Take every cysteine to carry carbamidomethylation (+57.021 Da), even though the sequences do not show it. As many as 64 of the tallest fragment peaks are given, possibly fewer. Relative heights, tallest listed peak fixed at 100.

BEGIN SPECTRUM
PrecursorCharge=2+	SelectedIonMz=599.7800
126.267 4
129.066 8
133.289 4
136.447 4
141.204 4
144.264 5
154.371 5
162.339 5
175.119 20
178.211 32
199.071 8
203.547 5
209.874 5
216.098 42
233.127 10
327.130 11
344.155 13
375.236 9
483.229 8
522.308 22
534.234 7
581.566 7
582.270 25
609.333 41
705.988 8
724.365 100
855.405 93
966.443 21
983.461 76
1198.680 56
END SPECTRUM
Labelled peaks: 175.119 is y(1); 375.236 is y(3); 522.308 is y(4); 609.333 is y(5); 724.365 is y(6); 855.405 is y(7); 983.461 is y(8); 216.098 is b(2); 344.155 is b(3); 966.443 is y(8)-NH3; 483.229 is y(8)-H2O++; 199.071 is b(2)-NH3; 327.130 is b(3)-NH3
Assignment: TNQMDSFTVR [99%]
Theoretical neutral mass: 1197.5448 Da
Precursor error: +0.5 ppm
Share of listed intensity explained: 70%
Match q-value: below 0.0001
Protein: Interaptin-like (LOC113497557, A0A7E5VX85)
Position in protein: 958-967
Taxon: Trichoplusia ni
Measured neutral mass: 1197.545 Da
Order not shown by the fragments: T1-N2, T8-V9

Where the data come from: The study covers Spodoptera frugiperda and Trichoplusia ni. Sample conditions: strain: High Five; material: cells; extract: tryptic peptides, high pH reversed-phase prefractionated; method: MaxQuant Andromeda peak list, HCD FTMS. The enzyme used for digestion was trypsin. Processing: isotope clusters collapsed and converted to charge 1; other peaks left as measured.